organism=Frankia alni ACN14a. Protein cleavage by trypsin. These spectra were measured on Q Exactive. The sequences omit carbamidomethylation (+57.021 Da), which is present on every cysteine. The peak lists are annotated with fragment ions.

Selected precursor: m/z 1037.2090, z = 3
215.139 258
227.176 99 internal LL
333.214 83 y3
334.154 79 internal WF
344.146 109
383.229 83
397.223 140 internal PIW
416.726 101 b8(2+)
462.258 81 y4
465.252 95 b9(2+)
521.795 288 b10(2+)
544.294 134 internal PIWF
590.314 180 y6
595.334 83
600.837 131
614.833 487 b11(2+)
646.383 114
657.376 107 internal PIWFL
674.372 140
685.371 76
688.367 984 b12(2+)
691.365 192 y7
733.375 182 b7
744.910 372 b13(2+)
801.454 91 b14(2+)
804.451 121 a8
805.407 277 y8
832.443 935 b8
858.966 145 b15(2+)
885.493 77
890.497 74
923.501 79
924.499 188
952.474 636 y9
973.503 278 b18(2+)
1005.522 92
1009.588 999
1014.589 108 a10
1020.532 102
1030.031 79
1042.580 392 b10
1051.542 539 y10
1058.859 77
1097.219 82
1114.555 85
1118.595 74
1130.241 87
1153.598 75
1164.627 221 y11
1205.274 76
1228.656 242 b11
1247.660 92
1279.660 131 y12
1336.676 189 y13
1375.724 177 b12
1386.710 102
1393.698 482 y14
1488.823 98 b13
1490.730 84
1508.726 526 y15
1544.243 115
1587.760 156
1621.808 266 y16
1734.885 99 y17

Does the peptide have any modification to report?
The answer is no.

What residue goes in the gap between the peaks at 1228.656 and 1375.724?
The observed gap, 147.068, agrees with the residue mass of phenylalanine (F), 147.068.

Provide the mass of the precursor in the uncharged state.
3108.605 Da, where the mass equals 3 times (m/z − 1.00728).

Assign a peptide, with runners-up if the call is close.
ADGRPHVVPIWFLLDGGDIVFNTGAESVK
Chance of being right: 0.99